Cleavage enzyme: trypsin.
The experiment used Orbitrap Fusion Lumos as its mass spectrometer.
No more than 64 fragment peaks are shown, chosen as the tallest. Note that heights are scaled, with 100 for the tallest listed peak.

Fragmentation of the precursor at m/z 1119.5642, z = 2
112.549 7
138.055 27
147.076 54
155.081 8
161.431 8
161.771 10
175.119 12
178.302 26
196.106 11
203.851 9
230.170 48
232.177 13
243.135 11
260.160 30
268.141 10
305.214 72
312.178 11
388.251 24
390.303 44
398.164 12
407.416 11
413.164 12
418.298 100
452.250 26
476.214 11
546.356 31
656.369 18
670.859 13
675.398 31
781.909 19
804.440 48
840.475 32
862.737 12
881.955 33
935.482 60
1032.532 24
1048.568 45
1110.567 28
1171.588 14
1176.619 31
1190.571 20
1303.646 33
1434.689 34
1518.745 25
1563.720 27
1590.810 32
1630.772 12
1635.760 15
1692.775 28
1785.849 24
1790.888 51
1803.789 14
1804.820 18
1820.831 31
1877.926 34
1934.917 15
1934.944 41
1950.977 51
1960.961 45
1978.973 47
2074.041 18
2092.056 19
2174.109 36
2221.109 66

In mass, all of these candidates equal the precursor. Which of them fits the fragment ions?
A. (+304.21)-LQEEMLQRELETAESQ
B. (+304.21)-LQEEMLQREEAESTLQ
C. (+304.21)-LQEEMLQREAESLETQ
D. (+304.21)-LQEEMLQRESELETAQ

It's B: (+304.21)-LQEEMLQREEAESTLQ. Matched b and y ions: 15 for A, 20 for B, 15 for C and 15 for D.

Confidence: 99%
Fragment annotation: 147.076 y1, 243.135 y2-NH3, 260.160 y2, 305.214 tag ion, 390.303 a1, 418.298 b1, 546.356 b2, 675.398 b3, 804.440 b4, 935.482 b5, 1048.568 b6, 1110.567 precursor-H2O 2+, 1176.619 b7, 1190.571 y10, 1303.646 y11, 1434.689 y12, 1563.720 y13, 1590.810 b10, 1692.775 y14, 1790.888 b12, 1803.789 y15-NH3, 1820.831 y15, 1877.926 b13, 1950.977 a14, 1960.961 b14-H2O, 1978.973 b14, 2074.041 b15-H2O, 2092.056 b15